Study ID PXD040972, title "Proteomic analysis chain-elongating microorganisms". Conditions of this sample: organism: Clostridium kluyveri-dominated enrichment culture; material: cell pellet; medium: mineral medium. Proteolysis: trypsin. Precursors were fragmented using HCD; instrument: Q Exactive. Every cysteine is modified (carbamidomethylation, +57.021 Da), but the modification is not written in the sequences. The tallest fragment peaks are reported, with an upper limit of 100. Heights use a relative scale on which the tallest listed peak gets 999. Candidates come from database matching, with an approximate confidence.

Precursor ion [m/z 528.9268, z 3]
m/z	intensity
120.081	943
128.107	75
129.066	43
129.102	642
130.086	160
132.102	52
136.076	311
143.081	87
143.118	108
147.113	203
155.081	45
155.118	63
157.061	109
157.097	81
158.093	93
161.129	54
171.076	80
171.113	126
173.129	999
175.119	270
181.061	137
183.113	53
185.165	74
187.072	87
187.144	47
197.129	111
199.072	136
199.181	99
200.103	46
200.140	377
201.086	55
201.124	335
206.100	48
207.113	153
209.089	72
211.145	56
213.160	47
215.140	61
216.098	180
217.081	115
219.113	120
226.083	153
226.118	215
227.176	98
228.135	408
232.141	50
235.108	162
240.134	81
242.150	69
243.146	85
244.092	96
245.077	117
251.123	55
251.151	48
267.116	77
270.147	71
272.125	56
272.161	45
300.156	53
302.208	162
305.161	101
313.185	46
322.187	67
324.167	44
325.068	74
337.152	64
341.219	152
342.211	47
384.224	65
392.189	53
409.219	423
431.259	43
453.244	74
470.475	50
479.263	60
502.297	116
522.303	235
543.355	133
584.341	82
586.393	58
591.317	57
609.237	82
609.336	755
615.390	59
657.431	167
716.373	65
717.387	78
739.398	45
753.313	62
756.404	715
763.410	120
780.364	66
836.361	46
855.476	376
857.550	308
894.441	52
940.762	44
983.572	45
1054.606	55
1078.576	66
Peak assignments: 175.119 y1 +R, 322.187 y2 +F, 409.219 y3 +S, 522.303 y4 +I, 609.336 y5 +S, 756.404 y6 +F, 855.476 y7 +V, 983.572 y8 +K, 244.092 b2 +NE, 158.093 y1-NH3, 305.161 y2-NH3, 392.189 y3-NH3, 226.083 b2-H2O, 216.098 a2, 342.211 int. NKV, 120.081 immonium F
Top hit: NEDENKVFSISFR, probability 99%
PTMs: none
Molecular formula: C69H105N19O24
Error: +0.4 ppm
Cleavages seen: 9 of 12
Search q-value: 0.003
Order not fixed by the main ion series: N1-E2, D3-N5